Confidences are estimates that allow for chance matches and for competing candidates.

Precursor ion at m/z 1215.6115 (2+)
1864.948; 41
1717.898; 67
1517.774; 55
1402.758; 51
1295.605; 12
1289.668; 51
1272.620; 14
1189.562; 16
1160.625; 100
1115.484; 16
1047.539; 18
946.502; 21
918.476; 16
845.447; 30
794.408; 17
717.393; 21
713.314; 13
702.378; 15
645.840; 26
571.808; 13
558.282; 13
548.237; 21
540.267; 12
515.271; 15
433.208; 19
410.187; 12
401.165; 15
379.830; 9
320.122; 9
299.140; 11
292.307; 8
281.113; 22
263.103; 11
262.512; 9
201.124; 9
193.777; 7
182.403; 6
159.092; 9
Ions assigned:
281.113,y2 +DF
713.314,y6
717.393,b7
845.447,b8 +Q
946.502,b9 +T
1047.539,b10 +T
1160.625,b11 +I
1289.668,b12 +E
1402.758,b13 +I
1517.774,b14 +D
1717.898,b16 +SL
1864.948,b17 +F
263.103,y2-H2O
433.208,y4-H2O
548.237,y5-H2O
571.808,b11-H2O++
794.408,b15-NH3++
201.124,int LS
320.122,int FDG
401.165,int DGID
Rank 1: RTLSSTAQTTIEIDSLFDGIDF (0.99)
PTMs: none | Elemental formula: C106H168N26O39 | Precursor mass error: +5.0 ppm | Backbone bonds with an ion: 11 of 21 | From protein: Heat shock 70 kDa protein 3 (HSP70-3, O65719) | Location: 278-299 | Observed mass: 2429.208 Da | Termini: one end was not made by the enzyme | Residues whose order the peaks leave open: R1-A7, S15-L16, D18-I20, D21-F22

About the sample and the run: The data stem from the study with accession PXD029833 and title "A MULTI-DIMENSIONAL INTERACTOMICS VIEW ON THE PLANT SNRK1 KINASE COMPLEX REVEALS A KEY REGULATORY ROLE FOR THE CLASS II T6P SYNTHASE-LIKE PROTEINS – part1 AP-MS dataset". The sample under study is from Arabidopsis thaliana. Proteolytic enzyme: trypsin.